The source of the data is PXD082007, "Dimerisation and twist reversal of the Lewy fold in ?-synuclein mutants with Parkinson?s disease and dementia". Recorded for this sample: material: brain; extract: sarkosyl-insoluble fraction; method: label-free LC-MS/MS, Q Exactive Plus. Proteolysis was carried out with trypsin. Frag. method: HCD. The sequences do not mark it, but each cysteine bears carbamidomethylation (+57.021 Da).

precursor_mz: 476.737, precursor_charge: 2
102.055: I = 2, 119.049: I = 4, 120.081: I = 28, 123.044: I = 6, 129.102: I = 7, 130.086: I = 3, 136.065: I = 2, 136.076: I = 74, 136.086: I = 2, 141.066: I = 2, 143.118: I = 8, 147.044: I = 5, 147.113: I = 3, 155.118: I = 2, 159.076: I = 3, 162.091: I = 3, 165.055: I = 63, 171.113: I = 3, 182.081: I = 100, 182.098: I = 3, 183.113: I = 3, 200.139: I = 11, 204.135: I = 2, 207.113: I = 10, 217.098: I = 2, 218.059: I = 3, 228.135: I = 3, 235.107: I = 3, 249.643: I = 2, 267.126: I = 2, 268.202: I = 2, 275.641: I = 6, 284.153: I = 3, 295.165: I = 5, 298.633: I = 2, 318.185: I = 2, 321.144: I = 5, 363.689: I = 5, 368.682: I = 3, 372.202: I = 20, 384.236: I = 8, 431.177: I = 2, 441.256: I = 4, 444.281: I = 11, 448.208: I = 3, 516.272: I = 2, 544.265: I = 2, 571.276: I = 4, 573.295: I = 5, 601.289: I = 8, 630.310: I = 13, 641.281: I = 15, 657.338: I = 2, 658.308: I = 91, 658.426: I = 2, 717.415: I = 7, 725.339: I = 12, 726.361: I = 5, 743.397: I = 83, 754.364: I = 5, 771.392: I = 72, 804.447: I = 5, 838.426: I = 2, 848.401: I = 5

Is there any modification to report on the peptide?
No, none.

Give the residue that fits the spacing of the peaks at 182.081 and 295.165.
gap=113.084; residue=leucine or isoleucine (L/I); residue mass=113.084

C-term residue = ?
It is tyrosine (Y).

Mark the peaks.
182.081 (y1+ +Y), 295.165 (y2+ +L), 725.339 (y6+), 838.426 (y7+ +L), 228.135 (b2+ +NL), 384.236 (b3+ +R), 441.256 (b4+ +G), 601.289 (b5+ +C), 658.308 (b6+ +G), 771.392 (b7+ +L), 641.281 (b6-NH3+), 321.144 (b6-NH3++), 754.364 (b7-NH3+), 200.139 (a2+), 573.295 (a5+), 630.310 (a6+), 743.397 (a7+), 143.118 (int(GL-CO)), 171.113 (int(GL)), 218.059 (int(GC)), 136.076 (immonium Y)

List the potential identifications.
NLRGCGLY
Estimated probability: 0.99

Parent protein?
Guanine nucleotide-binding protein G(o) subunit alpha (GNAO1, P09471), residues 347 to 354.

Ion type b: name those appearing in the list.
b2, b3, b4, b5, b6 and b7.

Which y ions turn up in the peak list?
y1, y2, y6 and y7.